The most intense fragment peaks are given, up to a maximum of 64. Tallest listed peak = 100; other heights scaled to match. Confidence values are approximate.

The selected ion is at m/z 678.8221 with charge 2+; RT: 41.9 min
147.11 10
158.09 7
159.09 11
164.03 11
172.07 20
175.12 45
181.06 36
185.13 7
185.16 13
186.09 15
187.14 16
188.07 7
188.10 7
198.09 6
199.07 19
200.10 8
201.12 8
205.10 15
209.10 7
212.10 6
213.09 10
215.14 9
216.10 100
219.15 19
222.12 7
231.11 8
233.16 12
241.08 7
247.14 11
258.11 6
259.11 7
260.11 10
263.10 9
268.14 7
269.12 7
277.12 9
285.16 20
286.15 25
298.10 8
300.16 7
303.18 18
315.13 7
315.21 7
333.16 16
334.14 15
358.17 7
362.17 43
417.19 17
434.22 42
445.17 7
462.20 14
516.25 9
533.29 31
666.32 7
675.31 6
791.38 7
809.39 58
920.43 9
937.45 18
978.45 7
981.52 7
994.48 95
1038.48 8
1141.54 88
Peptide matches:
1) SQFGQEFVMQR (99%)
Formula: C59H89N17O18S
Calculated monoisotopic mass: 1355.6292 Da
Precursor mass error: +0.3 ppm
Intensity explained: 65%
Measured neutral mass: 1355.630 Da
Assigned peaks: y1 = 175.12, y2 = 303.18, y3 = 434.22, y4 = 533.29, y6 = 809.39, y7 = 937.45, y8 = 994.48, y9 = 1141.54, b2 = 216.10, y1-NH3 = 158.09, y2-NH3 = 286.15, y3-NH3 = 417.19, y7-NH3 = 920.43, b2-H2O = 198.09, b2-NH3 = 199.07, a2 = 188.10, int GQ = 186.09, int FG = 205.10, int FV-CO = 219.15, int VM = 231.11, int FV = 247.14, int QE = 258.11, int EF-H2O = 259.11, int MQ = 260.11, int EF = 277.12, int GQE = 315.13, int QFG = 333.16, int FGQE = 462.20

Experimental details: The sample analysed here came from Madurella mycetomatis. Sample conditions: strain: MM55; material: mycelia; treatment: iron limitation; time: 7 days; medium: iron-deplete yeast nitrogen base with glucose and glutamine, pH 6.5; extract: SDS lysate, FASP tryptic digest. The sample was digested using trypsin. The measurements used Q Exactive as the mass spectrometer and HCD for fragmentation.